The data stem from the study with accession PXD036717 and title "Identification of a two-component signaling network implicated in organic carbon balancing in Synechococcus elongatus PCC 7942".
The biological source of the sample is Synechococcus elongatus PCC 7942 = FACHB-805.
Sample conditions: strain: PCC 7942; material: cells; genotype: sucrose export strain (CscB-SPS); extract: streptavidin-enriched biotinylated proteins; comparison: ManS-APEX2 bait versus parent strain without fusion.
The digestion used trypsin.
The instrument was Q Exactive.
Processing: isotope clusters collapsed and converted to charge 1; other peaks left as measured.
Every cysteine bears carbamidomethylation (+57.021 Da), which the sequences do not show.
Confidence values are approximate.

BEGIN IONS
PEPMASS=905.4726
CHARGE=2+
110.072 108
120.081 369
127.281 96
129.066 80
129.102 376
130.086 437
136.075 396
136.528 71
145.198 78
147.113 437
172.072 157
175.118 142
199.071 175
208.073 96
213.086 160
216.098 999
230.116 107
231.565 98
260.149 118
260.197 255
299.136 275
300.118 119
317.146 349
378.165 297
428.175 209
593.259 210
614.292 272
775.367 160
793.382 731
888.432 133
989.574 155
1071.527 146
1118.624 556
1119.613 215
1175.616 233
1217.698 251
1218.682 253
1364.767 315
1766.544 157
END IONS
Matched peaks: b2 (216.098), y9 (1118.624), y1-NH3 (130.086), y1 (147.113), immonium Y (136.075), y1-H2O (129.102), immonium F (120.081), b3 (317.146), y11 (1364.767), int(TEF) (378.165), b3-H2O (299.136), y2 (260.197), y10 (1217.698), b10 (1175.616), b5 (593.259), b4-H2O (428.175), b2-NH3 (199.071), int(PD) (213.086), y8 (989.574), b3-NH3 (300.118)
What it could be:
1. TNTEFVEVVRPDYLK - confident, 99%
Chemical formula: C82H128N20O26
Intensity explained: 67%
Protein's organism: Synechococcus elongatus
Observed mass: 1808.931 Da
Order taken from the database: T1-N2, V8-R10, P11-Y13